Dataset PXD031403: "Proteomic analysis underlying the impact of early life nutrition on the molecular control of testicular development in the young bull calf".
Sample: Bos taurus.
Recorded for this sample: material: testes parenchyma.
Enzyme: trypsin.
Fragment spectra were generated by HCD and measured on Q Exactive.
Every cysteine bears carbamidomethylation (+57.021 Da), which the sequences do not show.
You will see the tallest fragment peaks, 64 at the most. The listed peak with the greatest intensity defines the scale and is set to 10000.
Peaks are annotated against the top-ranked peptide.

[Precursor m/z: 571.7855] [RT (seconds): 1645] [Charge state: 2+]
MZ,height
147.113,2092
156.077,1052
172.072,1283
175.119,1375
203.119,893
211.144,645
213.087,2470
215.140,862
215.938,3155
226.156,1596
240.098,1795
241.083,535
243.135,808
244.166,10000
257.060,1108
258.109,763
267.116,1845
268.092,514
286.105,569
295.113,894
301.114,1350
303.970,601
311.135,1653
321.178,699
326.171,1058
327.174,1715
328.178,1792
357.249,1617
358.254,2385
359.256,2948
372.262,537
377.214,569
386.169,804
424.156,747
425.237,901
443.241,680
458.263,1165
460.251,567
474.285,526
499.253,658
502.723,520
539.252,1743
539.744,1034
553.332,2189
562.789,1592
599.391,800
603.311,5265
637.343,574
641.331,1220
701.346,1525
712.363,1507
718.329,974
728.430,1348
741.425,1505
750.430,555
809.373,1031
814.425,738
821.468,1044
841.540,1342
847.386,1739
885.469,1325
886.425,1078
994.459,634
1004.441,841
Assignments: {"175.119": "y1", "240.098": "b2-H2O", "241.083": "b2-NH3", "258.109": "b2", "311.135": "b3-H2O", "443.241": "y7^2", "562.789": "p-H2O^2", "637.343": "y5-CH4SO", "701.346": "y5", "750.430": "y6-CH4SO", "814.425": "y6", "821.468": "y7-CH4SO", "885.469": "y7"}
Interpretation: EQALELM[Oxidation]HR
Chance of being right: 90%
PTMs: oxidation on M7 | Formula: C47H79N15O16S | Calculated monoisotopic mass: 1141.5550 Da | Precursor error: +1.3 ppm | Explained intensity: 16% | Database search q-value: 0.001 | Source protein: Biotinidase (BTD, A6QQ07) | Residues: 62-70 | Organism: Bos taurus | Measured neutral mass: 1141.556 Da | Residues whose order the peaks leave open: E1-Q2, E5-H8
Apparently also in the isolation window: NGELENIKPK (2+, m/z 571.32): y1 147.113, b2 172.072, y2 244.166, b3 301.114, y3 372.262, y5 599.391, y6 728.430